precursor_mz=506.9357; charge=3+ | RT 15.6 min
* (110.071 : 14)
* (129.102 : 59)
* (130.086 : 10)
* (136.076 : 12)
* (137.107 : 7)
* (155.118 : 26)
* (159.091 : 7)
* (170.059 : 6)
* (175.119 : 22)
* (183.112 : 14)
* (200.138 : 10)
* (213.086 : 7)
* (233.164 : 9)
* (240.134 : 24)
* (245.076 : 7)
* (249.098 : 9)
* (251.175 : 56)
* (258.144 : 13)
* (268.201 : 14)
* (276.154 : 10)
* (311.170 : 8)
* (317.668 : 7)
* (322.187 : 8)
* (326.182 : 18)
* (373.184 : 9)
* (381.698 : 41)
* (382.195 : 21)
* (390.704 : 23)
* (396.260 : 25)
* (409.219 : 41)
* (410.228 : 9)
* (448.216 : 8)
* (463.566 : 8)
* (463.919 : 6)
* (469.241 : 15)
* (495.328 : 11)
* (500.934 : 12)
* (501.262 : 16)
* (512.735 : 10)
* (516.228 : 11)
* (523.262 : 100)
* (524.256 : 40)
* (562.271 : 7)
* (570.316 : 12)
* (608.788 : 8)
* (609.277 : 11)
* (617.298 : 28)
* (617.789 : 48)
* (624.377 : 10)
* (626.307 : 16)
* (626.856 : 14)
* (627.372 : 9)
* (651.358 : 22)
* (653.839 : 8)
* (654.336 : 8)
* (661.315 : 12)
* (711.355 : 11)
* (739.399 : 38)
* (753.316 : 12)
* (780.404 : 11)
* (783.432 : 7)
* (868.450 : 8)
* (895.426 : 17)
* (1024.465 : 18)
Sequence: (+26.02)-LKQVEDEKNSFR [85%] or none of these [15%]
Mods: an acetaldehyde adduct on the N-terminus
Calculated mass: 1517.7838 Da
Intensity explained: 60%
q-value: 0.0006
Peak identities: 175.119 (y1); 240.134 (internal-EK-H2O); 245.076 (internal-ED); 251.175 (b2-NH3); 258.144 (internal-EK); 268.201 (b2); 317.668 (y5-NH3 2+); 322.187 (y2); 326.182 (y5 2+); 381.698 (y6-H2O 2+); 390.704 (y6 2+); 396.260 (b3); 409.219 (y3); 448.216 (y7 2+); 495.328 (b4); 500.934 (p-H2O 3+); 501.262 (p-NH3 3+); 512.735 (y8 2+); 523.262 (y4); 562.271 (y9 2+); 617.298 (y10-H2O 2+); 617.789 (y10-NH3 2+); 624.377 (b5); 626.307 (y10 2+); 651.358 (y5); 739.399 (b6); 780.404 (y6); 895.426 (y7); 1024.465 (y8)

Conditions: Protease for the digest: trypsin. Spectra were acquired by HCD fragmentation; the instrument was Orbitrap Fusion Lumos.